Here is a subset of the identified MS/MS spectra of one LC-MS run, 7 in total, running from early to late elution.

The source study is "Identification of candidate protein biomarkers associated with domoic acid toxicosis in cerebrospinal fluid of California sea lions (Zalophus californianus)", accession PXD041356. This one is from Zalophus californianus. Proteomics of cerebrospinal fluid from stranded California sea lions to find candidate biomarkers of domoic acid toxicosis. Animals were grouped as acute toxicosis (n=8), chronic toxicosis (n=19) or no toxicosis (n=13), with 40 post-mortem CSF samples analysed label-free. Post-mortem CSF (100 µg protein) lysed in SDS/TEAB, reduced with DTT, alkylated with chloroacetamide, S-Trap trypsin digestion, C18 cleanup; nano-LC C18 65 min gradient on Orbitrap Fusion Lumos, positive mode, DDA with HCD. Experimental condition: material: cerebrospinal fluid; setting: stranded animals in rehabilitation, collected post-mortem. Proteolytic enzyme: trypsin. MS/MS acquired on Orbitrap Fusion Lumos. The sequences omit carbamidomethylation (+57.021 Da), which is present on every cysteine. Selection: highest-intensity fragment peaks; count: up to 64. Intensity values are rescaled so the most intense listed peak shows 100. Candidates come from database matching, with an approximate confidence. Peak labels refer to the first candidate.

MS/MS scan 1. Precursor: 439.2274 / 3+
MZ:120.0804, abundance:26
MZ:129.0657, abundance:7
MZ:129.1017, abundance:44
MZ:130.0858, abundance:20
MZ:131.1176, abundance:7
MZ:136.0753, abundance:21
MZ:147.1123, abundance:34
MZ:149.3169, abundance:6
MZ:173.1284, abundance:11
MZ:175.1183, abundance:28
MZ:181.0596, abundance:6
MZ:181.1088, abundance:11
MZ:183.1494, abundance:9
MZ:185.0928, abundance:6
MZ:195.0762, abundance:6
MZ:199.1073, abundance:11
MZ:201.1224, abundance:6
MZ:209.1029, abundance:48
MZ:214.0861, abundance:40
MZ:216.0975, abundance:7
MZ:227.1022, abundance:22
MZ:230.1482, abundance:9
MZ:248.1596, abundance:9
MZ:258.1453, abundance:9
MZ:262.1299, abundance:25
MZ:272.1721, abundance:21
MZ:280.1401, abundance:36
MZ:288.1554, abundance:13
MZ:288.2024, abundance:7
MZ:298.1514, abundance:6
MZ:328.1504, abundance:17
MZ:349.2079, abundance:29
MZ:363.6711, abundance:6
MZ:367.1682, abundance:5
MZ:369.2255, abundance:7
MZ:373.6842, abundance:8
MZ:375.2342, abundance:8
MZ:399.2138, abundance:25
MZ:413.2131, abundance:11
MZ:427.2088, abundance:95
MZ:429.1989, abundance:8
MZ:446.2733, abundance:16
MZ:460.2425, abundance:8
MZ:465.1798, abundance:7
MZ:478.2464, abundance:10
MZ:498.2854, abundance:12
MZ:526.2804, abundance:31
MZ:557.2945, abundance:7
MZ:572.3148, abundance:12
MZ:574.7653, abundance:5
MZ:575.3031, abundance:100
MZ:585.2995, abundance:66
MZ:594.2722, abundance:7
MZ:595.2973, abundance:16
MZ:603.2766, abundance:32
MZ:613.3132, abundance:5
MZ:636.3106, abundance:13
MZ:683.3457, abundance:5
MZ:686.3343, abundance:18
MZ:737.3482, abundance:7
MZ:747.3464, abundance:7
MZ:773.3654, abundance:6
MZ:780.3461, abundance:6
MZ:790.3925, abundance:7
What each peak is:
147.1123 → y1 +K
248.1596 → y2 +T
349.2079 → y3 +T
478.2464 → y4 +E
575.3031 → y5 +P
288.1554 → y5^2
790.3925 → y7 +SQ
209.1029 → b2 +HA
280.1401 → b3 +A
427.2088 → b4 +F
526.2804 → b5 +V
613.3132 → b6 +S
129.1017 → y1-H2O
130.0858 → y1-NH3
230.1482 → y2-H2O
460.2425 → y4-H2O
557.2945 → y5-H2O
686.3343 → y6-NH3
773.3654 → y7-NH3
262.1299 → b3-H2O
595.2973 → b6-H2O
298.1514 → b6-H2O^2
181.1088 → a2
399.2138 → a4
498.2854 → a5
199.1073 → internal PE-CO
216.0975 → internal SQ
227.1022 → internal PE
328.1504 → internal PET
429.1989 → internal PETT
120.0804 → F immonium
Likeliest peptide: HAAFVSQPETTK (prob. 99%)
Chemical formula: C58H90N16O19
Precursor error: +2.7 ppm
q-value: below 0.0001
Taxon: Zalophus californianus
Precursor neutral mass: 1314.660 Da

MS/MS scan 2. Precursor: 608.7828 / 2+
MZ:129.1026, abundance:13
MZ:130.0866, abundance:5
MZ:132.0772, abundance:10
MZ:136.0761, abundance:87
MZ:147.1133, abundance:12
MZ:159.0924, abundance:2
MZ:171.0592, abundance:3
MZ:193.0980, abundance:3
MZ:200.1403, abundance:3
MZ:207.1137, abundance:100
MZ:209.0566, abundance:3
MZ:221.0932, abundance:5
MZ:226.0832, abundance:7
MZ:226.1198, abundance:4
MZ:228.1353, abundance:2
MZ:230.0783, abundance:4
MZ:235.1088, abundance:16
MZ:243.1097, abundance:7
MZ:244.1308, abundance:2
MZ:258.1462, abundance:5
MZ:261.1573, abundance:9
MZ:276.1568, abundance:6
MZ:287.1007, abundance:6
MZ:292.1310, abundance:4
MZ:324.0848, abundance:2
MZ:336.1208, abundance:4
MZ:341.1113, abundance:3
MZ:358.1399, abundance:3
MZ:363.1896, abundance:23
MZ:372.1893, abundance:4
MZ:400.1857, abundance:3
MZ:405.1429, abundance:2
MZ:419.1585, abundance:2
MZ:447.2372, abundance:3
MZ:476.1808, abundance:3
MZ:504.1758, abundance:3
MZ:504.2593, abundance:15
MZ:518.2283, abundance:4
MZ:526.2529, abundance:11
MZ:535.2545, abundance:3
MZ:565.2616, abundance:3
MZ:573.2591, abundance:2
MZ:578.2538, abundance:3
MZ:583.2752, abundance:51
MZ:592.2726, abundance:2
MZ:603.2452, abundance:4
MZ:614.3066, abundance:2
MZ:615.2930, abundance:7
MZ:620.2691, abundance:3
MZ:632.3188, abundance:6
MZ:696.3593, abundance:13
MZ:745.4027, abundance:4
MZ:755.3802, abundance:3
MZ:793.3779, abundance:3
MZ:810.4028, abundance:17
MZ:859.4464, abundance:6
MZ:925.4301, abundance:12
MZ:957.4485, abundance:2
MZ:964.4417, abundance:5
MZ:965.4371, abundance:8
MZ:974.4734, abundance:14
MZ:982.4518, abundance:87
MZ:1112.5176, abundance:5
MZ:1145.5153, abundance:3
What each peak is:
147.1133 → y1 +K
276.1568 → y2 +E
363.1896 → y3 +S
526.2529 → y4 +Y
583.2752 → y5 +G
696.3593 → y6 +I
810.4028 → y7 +N
925.4301 → y8 +D
982.4518 → y9 +G
1145.5153 → y10 +Y
573.2591 → y10^2
235.1088 → b2 +AY
292.1310 → b3 +G
129.1026 → y1-H2O
130.0866 → y1-NH3
258.1462 → y2-H2O
565.2616 → y5-H2O
793.3779 → y7-NH3
964.4417 → y9-H2O
504.1758 → b5-NH3
207.1137 → a2
193.0980 → internal YG-CO
200.1403 → internal NI-CO
221.0932 → internal YG
228.1353 → internal NI
230.0783 → internal DN
287.1007 → internal GDN
336.1208 → internal YGD
400.1857 → internal GDNI
136.0761 → Y immonium
Likeliest peptide: AYGDNIGYSEK (prob. 90%)
Chemical formula: C53H77N13O20
Precursor error: +8.4 ppm
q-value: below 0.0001
Taxon: Zalophus californianus
Precursor neutral mass: 1215.551 Da
Probable second peptide in the scan: NQDNLQGWNK [z=2] - b2 243.1097, y2 261.1573, b3 358.1399, y3 447.2372, y4 504.2593, y5 632.3188, y6 745.4027, y7 859.4464, y8 974.4734

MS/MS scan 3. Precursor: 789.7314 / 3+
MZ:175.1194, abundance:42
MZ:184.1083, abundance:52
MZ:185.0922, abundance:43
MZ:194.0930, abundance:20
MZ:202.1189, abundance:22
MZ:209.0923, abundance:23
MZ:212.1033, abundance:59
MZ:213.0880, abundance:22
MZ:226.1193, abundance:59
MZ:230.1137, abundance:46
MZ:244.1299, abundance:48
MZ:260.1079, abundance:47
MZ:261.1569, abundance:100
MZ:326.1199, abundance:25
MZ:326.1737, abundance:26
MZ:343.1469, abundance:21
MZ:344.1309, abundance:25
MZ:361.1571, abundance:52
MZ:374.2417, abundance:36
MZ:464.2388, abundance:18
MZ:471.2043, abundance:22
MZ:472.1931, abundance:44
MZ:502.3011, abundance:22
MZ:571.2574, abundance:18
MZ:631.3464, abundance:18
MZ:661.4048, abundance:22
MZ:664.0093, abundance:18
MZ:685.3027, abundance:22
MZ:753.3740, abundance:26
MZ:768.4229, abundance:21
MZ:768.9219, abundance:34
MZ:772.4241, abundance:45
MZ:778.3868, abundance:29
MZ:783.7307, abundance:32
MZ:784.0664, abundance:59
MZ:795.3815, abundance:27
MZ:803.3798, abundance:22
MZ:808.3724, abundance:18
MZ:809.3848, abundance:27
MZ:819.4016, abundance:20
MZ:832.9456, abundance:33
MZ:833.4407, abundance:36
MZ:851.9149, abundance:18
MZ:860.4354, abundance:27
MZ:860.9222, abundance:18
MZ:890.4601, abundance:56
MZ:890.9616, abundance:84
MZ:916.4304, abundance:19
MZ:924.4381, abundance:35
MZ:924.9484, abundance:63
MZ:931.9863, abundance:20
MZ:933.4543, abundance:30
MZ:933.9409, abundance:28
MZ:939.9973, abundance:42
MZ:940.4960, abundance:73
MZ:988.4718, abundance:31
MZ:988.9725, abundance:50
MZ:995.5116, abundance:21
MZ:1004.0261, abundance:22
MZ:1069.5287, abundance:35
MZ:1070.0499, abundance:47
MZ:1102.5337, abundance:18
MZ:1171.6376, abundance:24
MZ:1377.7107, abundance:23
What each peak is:
261.1569 → y2 +NK
374.2417 → y3 +L
502.3011 → y4 +Q
631.3464 → y5 +E
1171.6376 → y10
768.4229 → y13^2 +HAR
832.9456 → y14^2 +E
890.4601 → y15^2 +D
939.9973 → y16^2 +V
1004.0261 → y17^2 +Q
230.1137 → b2 +QT
361.1571 → b3 +M
933.4543 → b16^2
244.1299 → y2-NH3
995.5116 → y17-NH3^2
212.1033 → b2-H2O
213.0880 → b2-NH3
343.1469 → b3-H2O
344.1309 → b3-NH3
471.2043 → b4-H2O
472.1931 → b4-NH3
571.2574 → b5-NH3
685.3027 → b6-H2O
803.3798 → b14-H2O^2
924.4381 → b16-H2O^2
924.9484 → b16-NH3^2
988.4718 → b17-H2O^2
988.9725 → b17-NH3^2
1102.5337 → b19-NH3^2
202.1189 → a2
783.7307 → prec-H2O^3
784.0664 → prec-NH3^3
226.1193 → internal PQ
260.1079 → internal MQ
768.9219 → y13^2 isotope
833.4407 → y14^2 isotope
890.9616 → y15^2 isotope
940.4960 → y16^2 isotope
Likeliest peptide: QTMQVDEHARPQTTLEQLNK (prob. 99%)
Chemical formula: C98H163N31O35S
Precursor error: +3.2 ppm
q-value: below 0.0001
Taxon: Zalophus californianus
Precursor neutral mass: 2366.172 Da

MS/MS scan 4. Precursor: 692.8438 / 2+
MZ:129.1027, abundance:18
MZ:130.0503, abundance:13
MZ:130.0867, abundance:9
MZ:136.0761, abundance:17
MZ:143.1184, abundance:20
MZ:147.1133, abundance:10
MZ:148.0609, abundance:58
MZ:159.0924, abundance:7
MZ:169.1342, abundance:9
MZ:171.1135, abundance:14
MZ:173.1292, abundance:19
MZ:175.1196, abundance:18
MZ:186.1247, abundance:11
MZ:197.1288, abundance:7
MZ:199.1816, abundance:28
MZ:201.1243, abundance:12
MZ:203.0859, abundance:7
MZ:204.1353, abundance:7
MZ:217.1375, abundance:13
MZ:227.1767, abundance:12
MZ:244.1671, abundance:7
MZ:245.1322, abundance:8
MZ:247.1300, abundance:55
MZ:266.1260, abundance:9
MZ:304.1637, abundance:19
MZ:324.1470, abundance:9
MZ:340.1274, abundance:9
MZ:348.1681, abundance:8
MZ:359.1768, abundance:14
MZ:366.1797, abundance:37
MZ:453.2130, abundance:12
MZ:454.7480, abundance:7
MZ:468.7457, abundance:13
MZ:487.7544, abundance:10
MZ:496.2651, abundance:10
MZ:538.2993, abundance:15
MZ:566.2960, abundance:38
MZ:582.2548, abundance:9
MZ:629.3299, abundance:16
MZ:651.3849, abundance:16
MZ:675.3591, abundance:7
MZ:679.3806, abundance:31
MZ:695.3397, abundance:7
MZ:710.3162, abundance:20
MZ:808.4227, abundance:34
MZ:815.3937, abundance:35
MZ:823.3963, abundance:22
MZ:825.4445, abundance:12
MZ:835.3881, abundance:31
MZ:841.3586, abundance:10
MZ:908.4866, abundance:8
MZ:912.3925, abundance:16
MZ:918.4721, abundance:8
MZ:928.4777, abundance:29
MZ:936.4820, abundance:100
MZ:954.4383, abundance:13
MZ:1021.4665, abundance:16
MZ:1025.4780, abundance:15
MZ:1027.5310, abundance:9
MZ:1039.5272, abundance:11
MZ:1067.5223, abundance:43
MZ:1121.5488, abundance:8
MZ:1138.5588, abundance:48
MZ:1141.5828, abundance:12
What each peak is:
148.0609 → y1 +E
247.1300 → y2 +V
227.1767 → b2 +LL
566.2960 → b5 +SDH
679.3806 → b6 +I
808.4227 → b7 +E
936.4820 → b8 +Q
468.7457 → b8^2
1067.5223 → b9 +M
1138.5588 → b10 +A
130.0503 → y1-H2O
918.4721 → b8-H2O
199.1816 → a2
538.2993 → a5
651.3849 → a6
908.4866 → a8
1039.5272 → a9
143.1184 → internal AV-CO
171.1135 → internal AV
173.1292 → internal LS-CO
201.1243 → internal LS
203.0859 → internal MA
340.1274 → internal SDH
366.1797 → internal DHI
453.2130 → internal LSDH
Likeliest peptide: LLSDHIEQMAVE (prob. 99%)
Chemical formula: C59H97N15O21S
Precursor error: +1.9 ppm
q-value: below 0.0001
Taxon: Zalophus californianus
Precursor neutral mass: 1383.673 Da

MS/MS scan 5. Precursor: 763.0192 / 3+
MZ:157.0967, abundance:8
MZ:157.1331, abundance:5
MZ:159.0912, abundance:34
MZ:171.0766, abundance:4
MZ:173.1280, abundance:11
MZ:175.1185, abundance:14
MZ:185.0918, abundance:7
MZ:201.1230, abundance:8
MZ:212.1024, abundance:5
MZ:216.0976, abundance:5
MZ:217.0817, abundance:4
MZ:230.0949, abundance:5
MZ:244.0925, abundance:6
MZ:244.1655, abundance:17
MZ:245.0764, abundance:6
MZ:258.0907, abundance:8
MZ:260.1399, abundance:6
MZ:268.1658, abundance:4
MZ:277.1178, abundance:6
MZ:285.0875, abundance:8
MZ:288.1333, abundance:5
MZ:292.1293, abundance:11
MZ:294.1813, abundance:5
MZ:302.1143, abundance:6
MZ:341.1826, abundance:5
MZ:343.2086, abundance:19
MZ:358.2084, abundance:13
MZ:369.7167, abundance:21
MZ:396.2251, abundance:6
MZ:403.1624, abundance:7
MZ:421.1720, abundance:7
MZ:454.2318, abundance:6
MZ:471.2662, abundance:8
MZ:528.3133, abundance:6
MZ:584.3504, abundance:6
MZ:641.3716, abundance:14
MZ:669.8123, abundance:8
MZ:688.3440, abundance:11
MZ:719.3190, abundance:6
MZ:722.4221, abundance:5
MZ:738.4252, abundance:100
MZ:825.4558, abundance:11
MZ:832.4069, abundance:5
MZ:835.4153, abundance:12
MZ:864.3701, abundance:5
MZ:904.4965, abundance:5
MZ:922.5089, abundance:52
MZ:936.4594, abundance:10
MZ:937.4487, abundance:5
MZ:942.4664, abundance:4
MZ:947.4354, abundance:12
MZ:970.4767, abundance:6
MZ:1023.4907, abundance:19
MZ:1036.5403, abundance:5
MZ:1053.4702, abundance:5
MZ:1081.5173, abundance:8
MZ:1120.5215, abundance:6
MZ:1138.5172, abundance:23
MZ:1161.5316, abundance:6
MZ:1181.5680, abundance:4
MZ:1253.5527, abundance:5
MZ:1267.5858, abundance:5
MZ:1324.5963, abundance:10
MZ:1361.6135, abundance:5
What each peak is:
175.1185 → y1 +R
343.2086 → y3 +PA
471.2662 → y4 +Q
584.3504 → y5 +L
641.3716 → y6 +G
738.4252 → y7 +P
369.7167 → y7^2
825.4558 → y8 +S
922.5089 → y9 +P
292.1293 → b3 +SGF
421.1720 → b4 +E
904.4965 → y9-H2O
403.1624 → b4-H2O
157.0967 → internal PS-CO
185.0918 → internal PS
212.1024 → internal NP
216.0976 → internal TN
217.0817 → internal ED-CO
244.0925 → internal NE
245.0764 → internal ED
268.1658 → internal PGL
277.1178 → internal FE
396.2251 → internal PGLQ
159.0912 → W immonium
Likeliest peptide: SGFEWNEDGAGTNPSPGLQPAR (prob. 99%)
Chemical formula: C98H143N29O35
Precursor error: +2.5 ppm
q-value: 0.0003
Taxon: Zalophus californianus
Precursor neutral mass: 2286.036 Da
Probable second peptide in the scan: VTWDSTFCAVNPK [z=2] - b2 201.1230, y2 244.1655, y3 358.2084, y5 528.3133, y6 688.3440, y7 835.4153, y8 936.4594, y9 1023.4907, y10 1138.5172, y11 1324.5963

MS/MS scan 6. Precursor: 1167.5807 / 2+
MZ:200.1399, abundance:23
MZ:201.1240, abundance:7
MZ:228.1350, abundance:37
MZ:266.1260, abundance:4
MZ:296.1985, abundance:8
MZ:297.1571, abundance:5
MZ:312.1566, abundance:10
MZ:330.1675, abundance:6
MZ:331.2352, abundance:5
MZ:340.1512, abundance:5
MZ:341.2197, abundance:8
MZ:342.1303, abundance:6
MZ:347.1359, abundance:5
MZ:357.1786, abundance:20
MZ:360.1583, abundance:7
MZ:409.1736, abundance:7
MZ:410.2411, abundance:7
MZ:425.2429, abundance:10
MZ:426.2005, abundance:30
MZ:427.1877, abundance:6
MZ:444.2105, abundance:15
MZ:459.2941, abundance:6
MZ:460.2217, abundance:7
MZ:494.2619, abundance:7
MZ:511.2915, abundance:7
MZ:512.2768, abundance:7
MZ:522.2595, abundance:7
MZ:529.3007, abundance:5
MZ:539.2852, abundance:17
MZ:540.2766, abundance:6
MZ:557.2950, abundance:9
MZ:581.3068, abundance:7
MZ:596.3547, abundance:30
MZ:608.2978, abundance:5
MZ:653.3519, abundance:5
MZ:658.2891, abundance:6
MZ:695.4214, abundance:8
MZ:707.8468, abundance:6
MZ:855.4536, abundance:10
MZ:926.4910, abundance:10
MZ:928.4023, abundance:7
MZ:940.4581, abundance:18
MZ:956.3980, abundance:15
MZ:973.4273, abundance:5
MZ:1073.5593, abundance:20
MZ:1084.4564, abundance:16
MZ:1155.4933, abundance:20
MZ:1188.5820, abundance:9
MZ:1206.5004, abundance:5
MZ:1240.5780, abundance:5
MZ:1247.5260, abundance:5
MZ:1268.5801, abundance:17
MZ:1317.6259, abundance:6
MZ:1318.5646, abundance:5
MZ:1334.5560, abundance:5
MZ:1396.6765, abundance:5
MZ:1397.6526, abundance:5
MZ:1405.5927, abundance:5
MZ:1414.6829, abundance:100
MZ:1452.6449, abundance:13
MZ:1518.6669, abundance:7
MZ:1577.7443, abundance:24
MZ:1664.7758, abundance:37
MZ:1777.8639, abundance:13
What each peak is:
331.2352 → y3 +ALK
459.2941 → y4 +Q
596.3547 → y5 +H
695.4214 → y6 +V
855.4536 → y7 +C
926.4910 → y8 +A
1073.5593 → y9 +F
1188.5820 → y10 +D
1317.6259 → y11 +E
1414.6829 → y12 +P
707.8468 → y12^2
1577.7443 → y13 +Y
1664.7758 → y14 +S
1777.8639 → y15 +L
228.1350 → b2 +NL
357.1786 → b3 +E
444.2105 → b4 +S
557.2950 → b5 +L
1396.6765 → y12-H2O
1397.6526 → y12-NH3
340.1512 → b3-NH3
426.2005 → b4-H2O
427.1877 → b4-NH3
539.2852 → b5-H2O
653.3519 → b6-NH3
200.1399 → a2
529.3007 → a5
201.1240 → internal SL
266.1260 → internal HQ
312.1566 → internal LES-H2O
330.1675 → internal LES
342.1303 → internal PED
Likeliest peptide: NLESLLSYPEDFACVHQALK (prob. 99%)
Chemical formula: C104H160N26O33S
Precursor error: +4.6 ppm
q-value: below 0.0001
Taxon: Zalophus californianus
Precursor neutral mass: 2333.147 Da

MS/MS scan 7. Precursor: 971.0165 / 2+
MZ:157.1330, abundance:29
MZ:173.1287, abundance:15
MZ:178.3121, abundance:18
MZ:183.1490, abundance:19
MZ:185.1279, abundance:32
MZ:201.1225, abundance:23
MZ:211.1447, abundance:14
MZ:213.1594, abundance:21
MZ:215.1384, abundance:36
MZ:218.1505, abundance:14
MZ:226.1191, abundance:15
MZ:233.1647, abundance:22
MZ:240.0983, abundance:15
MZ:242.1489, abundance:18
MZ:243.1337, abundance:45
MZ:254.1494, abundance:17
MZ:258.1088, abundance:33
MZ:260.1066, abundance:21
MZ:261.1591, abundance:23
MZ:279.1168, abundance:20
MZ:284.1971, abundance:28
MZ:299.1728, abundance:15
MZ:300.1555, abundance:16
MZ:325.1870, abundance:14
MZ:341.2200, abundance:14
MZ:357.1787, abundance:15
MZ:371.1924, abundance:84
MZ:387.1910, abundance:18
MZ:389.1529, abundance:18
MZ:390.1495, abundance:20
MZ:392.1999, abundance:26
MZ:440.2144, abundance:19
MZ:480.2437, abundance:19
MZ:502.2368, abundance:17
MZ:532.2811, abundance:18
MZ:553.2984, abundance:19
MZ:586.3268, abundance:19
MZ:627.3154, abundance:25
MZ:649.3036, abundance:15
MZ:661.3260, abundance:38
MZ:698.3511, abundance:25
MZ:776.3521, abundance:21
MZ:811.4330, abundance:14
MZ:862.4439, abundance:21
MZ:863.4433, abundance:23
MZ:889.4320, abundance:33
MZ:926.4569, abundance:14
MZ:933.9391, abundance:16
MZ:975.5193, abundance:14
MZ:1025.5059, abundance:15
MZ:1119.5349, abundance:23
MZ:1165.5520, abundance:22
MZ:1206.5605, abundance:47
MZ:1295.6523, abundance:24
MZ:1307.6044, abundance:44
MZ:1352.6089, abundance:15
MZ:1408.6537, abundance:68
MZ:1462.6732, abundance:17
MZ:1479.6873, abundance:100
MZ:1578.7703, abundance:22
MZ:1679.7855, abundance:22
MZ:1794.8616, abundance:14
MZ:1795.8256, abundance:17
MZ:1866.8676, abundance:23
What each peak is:
218.1505 → y2 +AK
480.2437 → y4 +FD
627.3154 → y5 +F
698.3511 → y6 +A
811.4330 → y7 +I
926.4569 → y8 +D
1295.6523 → y11 +LQQ
185.1279 → b2 +AL
201.1225 → y2-NH3
1165.5520 → y10-NH3
157.1330 → a2
Likeliest peptide: ALFSNLLQQDIAFFDAK (prob. 99%)
Chemical formula: C91H137N21O26
Precursor error: +7.3 ppm
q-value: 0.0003
Taxon: Zalophus californianus
Precursor neutral mass: 1940.018 Da